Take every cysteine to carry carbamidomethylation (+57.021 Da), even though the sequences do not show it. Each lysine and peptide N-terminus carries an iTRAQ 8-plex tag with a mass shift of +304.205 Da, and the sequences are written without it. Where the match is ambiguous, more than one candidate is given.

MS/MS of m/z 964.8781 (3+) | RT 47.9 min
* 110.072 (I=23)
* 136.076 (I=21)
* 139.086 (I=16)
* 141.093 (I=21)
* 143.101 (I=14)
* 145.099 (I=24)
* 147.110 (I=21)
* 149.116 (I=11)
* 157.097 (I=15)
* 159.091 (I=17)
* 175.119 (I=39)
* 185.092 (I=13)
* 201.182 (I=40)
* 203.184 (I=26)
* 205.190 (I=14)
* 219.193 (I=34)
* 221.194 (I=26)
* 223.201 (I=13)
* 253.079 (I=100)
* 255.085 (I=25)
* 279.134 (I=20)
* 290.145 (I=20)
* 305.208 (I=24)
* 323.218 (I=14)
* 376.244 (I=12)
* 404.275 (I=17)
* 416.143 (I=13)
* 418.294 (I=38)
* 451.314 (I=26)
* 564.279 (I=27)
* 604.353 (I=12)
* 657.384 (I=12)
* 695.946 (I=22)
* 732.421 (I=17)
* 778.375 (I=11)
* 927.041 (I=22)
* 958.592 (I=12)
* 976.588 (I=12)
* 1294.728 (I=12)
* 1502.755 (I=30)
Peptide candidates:
#1 LQADLLKPQEQLTLEPYER (prob. 0.90)
PTMs: only the fixed ones; Elemental formula: C116[13C]14H214N32[15N]2O39; Monoisotopic mass: 2891.6218 Da; Share of listed intensity explained: 23%; Backbone bonds with an ion: 6 of 18; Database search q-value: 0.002; Order not fixed by the main ion series: Q2-D4, P8-E15, P16-E18
Marked peaks:
* 110.072 (I=23) none
* 136.076 (I=21) Y immonium
* 139.086 (I=16) none
* 141.093 (I=21) none
* 143.101 (I=14) none
* 145.099 (I=24) none
* 147.110 (I=21) none
* 149.116 (I=11) none
* 157.097 (I=15) none
* 159.091 (I=17) none
* 175.119 (I=39) y1+
* 185.092 (I=13) none
* 201.182 (I=40) none
* 203.184 (I=26) none
* 205.190 (I=14) none
* 219.193 (I=34) none
* 221.194 (I=26) none
* 223.201 (I=13) none
* 253.079 (I=100) none
* 255.085 (I=25) none
* 279.134 (I=20) none
* 290.145 (I=20) none
* 305.208 (I=24) none
* 323.218 (I=14) none
* 376.244 (I=12) none
* 404.275 (I=17) none
* 416.143 (I=13) none
* 418.294 (I=38) b1+
* 451.314 (I=26) none
* 564.279 (I=27) y4+
* 604.353 (I=12) none
* 657.384 (I=12) none
* 695.946 (I=22) b7++
* 732.421 (I=17) b4+
* 778.375 (I=11) none
* 927.041 (I=22) none
* 958.592 (I=12) b6+
* 976.588 (I=12) none
* 1294.728 (I=12) none
* 1502.755 (I=30) y12+

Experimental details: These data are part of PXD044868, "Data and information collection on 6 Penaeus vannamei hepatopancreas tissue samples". The sample was prepared from Penaeus vannamei. Sample details: material: hepatopancreas; treatment: white spot syndrome virus infection; time: 12 h post infection. Digestion was done with trypsin. The experiment used Q Exactive HF as its mass spectrometer.